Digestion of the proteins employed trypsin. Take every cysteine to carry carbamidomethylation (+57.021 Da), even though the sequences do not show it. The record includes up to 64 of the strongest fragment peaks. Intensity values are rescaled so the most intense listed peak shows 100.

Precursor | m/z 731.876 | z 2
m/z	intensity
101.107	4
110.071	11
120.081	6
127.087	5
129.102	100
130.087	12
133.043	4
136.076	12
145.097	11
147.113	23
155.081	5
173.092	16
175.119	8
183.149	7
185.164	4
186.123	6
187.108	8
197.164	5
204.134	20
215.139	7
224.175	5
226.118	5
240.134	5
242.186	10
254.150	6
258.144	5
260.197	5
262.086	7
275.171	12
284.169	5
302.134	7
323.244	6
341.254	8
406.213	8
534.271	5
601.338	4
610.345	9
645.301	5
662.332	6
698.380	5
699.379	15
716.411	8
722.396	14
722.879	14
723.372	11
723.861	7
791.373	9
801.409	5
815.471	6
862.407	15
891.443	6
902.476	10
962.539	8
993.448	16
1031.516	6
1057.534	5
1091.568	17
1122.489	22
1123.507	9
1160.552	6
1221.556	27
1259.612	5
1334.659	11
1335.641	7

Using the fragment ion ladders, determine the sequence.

A neutral mass of 1461.737 Da follows from the precursor at m/z 731.876 with charge 2+.

Reading the y ions from the C-terminus, with water plus a proton (19.018) as the start:
y1 147.113: +128.095 = K
y2 204.134: +57.021 = G
y3 275.171: +71.037 = A
y4 406.213: +131.042 = M
y5 534.271: +128.058 = Q
y6 662.332: +128.061 = Q
y7 791.373: +129.041 = E
y8 862.407: +71.034 = A
y9 993.448: +131.041 = M
y10 1122.489: +129.041 = E
y11 1221.556: +99.067 = V
Step from the last y ion to MH+: 241.19 = maybe K + L/I; order not shown

The b-ion series, read from the N-terminus, with a start of 1.007 (one proton):
b2 242.186: +241.179 = maybe K + L/I; order not shown
b3 341.254: +99.068 = V
b5 601.338: +260.084 = maybe E + M; order not shown
b ion 1057.534: +456.196 = an unassigned stretch
b ion 1259.612: +202.078 = maybe A + M, or D + S, or T + T; order not shown
The last b ion falls 185.12 short of MH+ minus water, which corresponds to maybe G + K; order not shown

Combined: <gap 241.179>VEMAEQQMAGK. These steps give only the mass of each gap.

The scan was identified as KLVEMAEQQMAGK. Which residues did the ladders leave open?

Gap 241.179 -> KL (241.179)
Peptide mass: 1461.732 Da (calculated).

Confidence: 0.99
Interpreted peaks: 101.107 a1, 129.102 y1-H2O, 130.087 y1-NH3, 147.113 y1, 186.123 y2-H2O, 187.108 y2-NH3, 204.134 y2, 224.175 b2-H2O, 242.186 b2, 258.144 y3-NH3, 275.171 y3, 323.244 b3-H2O, 341.254 b3, 406.213 y4, 534.271 y5, 601.338 b5, 645.301 y6-NH3, 662.332 y6, 791.373 y7, 862.407 y8, 993.448 y9, 1057.534 b9, 1122.489 y10, 1221.556 y11, 1259.612 b11